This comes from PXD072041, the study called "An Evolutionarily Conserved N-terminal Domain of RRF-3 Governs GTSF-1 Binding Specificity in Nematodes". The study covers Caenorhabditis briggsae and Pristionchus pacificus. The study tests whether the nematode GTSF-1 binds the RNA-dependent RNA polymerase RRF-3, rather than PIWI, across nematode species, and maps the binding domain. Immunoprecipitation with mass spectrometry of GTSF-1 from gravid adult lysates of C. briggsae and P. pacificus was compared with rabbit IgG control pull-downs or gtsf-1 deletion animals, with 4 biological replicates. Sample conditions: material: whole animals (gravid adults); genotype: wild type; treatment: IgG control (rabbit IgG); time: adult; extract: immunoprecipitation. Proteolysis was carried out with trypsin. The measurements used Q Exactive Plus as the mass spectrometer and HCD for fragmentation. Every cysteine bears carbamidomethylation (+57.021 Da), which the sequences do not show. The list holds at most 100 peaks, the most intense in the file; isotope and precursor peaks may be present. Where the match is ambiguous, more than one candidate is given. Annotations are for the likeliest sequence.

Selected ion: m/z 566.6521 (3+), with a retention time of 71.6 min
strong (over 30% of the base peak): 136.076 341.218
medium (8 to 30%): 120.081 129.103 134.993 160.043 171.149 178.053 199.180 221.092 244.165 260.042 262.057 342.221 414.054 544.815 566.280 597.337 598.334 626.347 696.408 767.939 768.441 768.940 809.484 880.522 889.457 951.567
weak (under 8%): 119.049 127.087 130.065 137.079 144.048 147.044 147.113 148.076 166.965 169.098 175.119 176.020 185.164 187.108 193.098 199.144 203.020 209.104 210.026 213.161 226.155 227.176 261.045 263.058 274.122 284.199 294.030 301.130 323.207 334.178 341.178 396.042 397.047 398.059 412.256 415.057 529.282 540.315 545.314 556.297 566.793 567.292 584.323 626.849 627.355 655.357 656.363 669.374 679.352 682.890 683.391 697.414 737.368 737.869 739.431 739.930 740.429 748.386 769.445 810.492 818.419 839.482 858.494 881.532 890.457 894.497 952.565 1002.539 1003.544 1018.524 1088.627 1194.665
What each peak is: y1 at 147.113 | y2 at 244.165 | y3 at 341.218 | y4 at 412.256 | y5 at 540.315 | y6 at 597.337 | y7 at 696.408 | y8 at 809.484 | y9 at 880.522 | y10 at 951.567 | y11 at 1088.627 | y11^2+ at 544.815 | y12^2+ at 626.347 | y13^2+ at 682.890 | y14^2+ at 739.431 | y15^2+ at 767.939 | b2 at 221.092 | b3 at 334.178 | b7 at 818.419 | b8 at 889.457 | b9 at 1002.539 | y1-H2O at 129.103 | y2-H2O at 226.155 | y3-H2O at 323.207 | a2 at 193.098 | int(AP) at 169.098 | int(LV-CO) at 185.164 | int(LI-CO) at 199.180 | int(HA) at 209.104 | int(LV) at 213.161 | int(LI) at 227.176 | int(GLI) at 284.199 | int(YH) at 301.130 | Y immonium at 136.076 | Y immonium isotope at 137.079 | y3 isotope at 342.221 | y11^2+ isotope at 545.314 | y6 isotope at 598.334 | y12^2+ isotope at 626.849 | y12^2+ 2nd isotope at 627.355 | y13^2+ isotope at 683.391 | y7 isotope at 697.414 | y14^2+ isotope at 739.930 | y14^2+ 2nd isotope at 740.429 | y15^2+ isotope at 768.441 | y15^2+ 2nd isotope at 768.940 | y15^2+ 3rd isotope at 769.445 | y8 isotope at 810.492 | y9 isotope at 881.532 | b8 isotope at 890.457 | y10 isotope at 952.565 | b9 isotope at 1003.544
Best hit: YGLIYHAALVGQAPPK
P(correct): 99%
Other possibilities: -
Modified residues: none | Mass error: +2.6 ppm | Matched intensity: 68% | Cleavages seen: 15 of 15 | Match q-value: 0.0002 | Protein: Nol-5 (WBGene00111398, A0A2A6C4Z1) | Protein positions: 1278-1293 | Taxon: Pristionchus pacificus | Measured neutral mass: 1696.934 Da